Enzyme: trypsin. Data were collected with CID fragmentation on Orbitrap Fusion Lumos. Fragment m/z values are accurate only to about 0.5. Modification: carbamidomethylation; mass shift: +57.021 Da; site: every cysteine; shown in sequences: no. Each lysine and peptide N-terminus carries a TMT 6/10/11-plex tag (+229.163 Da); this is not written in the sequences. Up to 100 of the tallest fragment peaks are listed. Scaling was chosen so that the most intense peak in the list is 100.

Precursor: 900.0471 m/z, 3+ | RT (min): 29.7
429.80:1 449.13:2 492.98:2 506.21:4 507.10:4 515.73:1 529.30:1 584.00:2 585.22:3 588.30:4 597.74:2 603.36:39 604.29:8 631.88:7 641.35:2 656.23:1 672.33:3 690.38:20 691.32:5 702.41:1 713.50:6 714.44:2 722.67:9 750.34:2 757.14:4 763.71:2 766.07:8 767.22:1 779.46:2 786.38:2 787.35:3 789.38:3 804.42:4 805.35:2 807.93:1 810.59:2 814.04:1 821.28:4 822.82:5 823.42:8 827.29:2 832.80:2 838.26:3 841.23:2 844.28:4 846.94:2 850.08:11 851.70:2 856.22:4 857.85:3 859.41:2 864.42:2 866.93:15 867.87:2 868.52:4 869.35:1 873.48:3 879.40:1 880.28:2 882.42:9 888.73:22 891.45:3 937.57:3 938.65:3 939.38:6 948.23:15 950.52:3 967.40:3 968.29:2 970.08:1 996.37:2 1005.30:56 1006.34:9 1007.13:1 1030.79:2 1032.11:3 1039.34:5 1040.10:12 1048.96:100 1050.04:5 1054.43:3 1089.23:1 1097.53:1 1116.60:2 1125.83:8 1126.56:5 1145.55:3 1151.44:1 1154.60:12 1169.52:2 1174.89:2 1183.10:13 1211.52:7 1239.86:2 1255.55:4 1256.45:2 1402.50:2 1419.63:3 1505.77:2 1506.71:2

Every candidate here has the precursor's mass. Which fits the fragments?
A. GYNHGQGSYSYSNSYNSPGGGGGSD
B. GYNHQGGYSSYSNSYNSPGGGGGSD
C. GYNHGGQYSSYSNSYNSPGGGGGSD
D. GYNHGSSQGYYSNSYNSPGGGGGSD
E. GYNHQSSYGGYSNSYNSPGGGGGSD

Selected: A, GYNHGQGSYSYSNSYNSPGGGGGSD.

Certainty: 0.99
Identified fragments: 449.13 (y6) | 506.21 (y7) | 585.22 (y8-H2O) | 603.36 (y8) | 604.29 (y8 M+1) | 672.33 (y9-H2O) | 690.38 (y9) | 691.32 (y9 M+1) | 722.67 (b11^2) | 766.07 (b12^2) | 804.42 (y10) | 805.35 (y10 M+1) | 822.82 (b13^2) | 868.52 (b6-H2O) | 869.35 (b6-H2O M+1) | 948.23 (b15^2) | 967.40 (y11) | 968.29 (y11 M+1) | 1005.30 (b16^2) | 1054.43 (y12) | 1255.55 (y14) | 1256.45 (y14 M+1)